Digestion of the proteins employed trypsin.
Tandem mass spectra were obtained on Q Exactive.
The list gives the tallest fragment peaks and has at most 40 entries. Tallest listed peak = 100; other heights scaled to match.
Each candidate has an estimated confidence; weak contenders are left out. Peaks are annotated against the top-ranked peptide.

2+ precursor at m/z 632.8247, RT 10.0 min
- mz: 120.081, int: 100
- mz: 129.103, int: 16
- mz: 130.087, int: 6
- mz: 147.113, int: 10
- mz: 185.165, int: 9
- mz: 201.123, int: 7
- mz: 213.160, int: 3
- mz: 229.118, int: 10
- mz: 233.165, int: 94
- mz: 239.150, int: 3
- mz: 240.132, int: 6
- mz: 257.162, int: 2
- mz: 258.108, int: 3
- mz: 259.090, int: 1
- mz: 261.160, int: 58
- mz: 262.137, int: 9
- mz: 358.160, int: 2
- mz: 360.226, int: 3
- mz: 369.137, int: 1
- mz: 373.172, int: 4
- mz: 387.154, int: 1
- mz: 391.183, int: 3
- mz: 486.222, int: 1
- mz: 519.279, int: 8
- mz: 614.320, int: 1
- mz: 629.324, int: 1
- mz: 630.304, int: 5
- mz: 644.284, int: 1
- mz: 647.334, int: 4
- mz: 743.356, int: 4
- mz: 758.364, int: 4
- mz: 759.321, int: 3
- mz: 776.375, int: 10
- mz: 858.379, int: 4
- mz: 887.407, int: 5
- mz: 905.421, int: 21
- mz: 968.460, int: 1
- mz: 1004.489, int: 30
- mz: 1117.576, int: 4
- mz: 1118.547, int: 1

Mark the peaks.
147.11 y_1; 262.14 y_2; 391.18 y_3; 519.28 y_4; 647.33 y_5; 776.38 y_6; 905.42 y_7; 1004.49 y_8; 1117.58 y_9; 261.16 b_2; 360.23 b_3; 1118.55 b_9; 129.10 y_1-H2O; 130.09 y_1-NH3; 373.17 y_3-H2O; 629.32 y_5-H2O; 630.30 y_5-NH3; 758.36 y_6-H2O; 887.41 y_7-H2O; 233.17 a_2; 185.17 internal LV-CO; 201.12 internal VE-CO; 213.16 internal LV; 229.12 internal VE; 257.16 internal QK; 258.11 internal EQ; 259.09 internal EE; 358.16 internal VEE; 369.14 internal EEQ-H2O; 387.15 internal EEQ; 486.22 internal VEEQ; 120.08 imm. F

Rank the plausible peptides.
FLVEEQKEDK
Assignment confidence: near certain

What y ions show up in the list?
y1, y2, y3, y4, y5, y6, y7, y8 and y9.

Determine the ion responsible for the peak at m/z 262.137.
Peak m/z 262.137 -> y_2: the last 2 residues (DK), charge 1+.

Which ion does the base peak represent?
The signal at m/z 120.081 corresponds to imm. F, namely the immonium ion of phenylalanine.

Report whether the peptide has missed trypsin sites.
No cut occurred after K7, so the count is 1.